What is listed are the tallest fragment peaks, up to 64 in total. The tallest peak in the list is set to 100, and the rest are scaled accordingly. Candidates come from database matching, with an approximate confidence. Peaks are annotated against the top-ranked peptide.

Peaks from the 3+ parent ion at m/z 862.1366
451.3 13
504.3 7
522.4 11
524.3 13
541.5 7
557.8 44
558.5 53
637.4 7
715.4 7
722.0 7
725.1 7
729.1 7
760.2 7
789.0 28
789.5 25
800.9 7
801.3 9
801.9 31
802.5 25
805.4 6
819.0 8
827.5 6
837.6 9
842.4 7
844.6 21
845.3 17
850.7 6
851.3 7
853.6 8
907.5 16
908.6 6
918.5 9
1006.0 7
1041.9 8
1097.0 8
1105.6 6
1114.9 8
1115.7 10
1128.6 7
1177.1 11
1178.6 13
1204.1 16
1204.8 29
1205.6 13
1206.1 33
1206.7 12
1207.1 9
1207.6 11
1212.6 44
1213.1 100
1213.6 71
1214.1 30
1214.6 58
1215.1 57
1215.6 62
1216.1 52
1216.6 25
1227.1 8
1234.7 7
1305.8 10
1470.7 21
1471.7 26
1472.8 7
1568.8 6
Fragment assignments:
y4 541.5
y9 1114.9
y9 2+ 557.8
y17 2+ 1006.0
y19 2+ 1105.6
b2 504.3
b6 907.5
b11 1470.7
b19 2+ 1206.1
y4-NH3 524.3
y5-NH3 637.4
y7-NH3 837.6
y13-H2O 2+ 801.9
a9 1213.6
b6 iso1 908.6
Candidate: [+304.2071]-AQAGQFGYNNDFLSLLPLRR
Reliability: 0.90
PTMs: a TMTpro tag on the N-terminus
Elemental formula: C111[13C]7H183N31[15N]2O32
Calculated monoisotopic mass: 2583.3882 Da
Precursor mass error: -0.1 ppm
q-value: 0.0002
Measured neutral mass: 2583.388 Da
Order taken from the database: G4-F6, G7-D11, F12-L16, P17-R19

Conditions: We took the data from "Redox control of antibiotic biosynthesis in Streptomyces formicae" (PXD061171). This one is from Streptomyces formicae. For digestion, trypsin was used. The instrument in this experiment was Orbitrap Eclipse; ions were fragmented by CID. Expect fragment mass errors of up to 0.5 m/z.